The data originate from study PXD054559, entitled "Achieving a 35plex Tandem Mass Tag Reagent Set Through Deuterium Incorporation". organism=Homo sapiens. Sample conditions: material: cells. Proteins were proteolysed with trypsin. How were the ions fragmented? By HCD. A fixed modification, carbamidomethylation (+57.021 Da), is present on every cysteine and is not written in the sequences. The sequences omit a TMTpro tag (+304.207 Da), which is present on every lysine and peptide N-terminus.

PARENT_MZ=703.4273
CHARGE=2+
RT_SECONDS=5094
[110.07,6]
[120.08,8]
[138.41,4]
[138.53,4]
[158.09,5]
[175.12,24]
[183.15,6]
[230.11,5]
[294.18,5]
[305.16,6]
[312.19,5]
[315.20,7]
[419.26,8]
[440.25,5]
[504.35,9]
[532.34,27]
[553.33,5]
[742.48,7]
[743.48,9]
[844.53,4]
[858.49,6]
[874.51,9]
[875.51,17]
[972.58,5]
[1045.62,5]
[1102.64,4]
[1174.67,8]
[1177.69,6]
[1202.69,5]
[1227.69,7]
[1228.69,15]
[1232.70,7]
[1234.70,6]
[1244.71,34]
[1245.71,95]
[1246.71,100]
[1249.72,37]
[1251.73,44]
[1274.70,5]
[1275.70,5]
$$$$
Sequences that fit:
* GGLPITQLFR | 0.90
Modified residues: only the fixed ones
Formula: C59[13C]7H109N15[15N]2O16
Calculated monoisotopic mass: 1404.8414 Da
Precursor mass error: -0.9 ppm
Intensity explained: 18%
Bond coverage: 4 of 9
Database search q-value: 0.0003
Organism: Homo sapiens
Measured neutral mass: 1404.840 Da
Identified fragments: y1 (175.12), y7 (874.51), b2 (419.26), b3 (532.34), b5 (742.48), y1-NH3 (158.09), y2-NH3 (305.16), a3 (504.35), F immonium (120.08)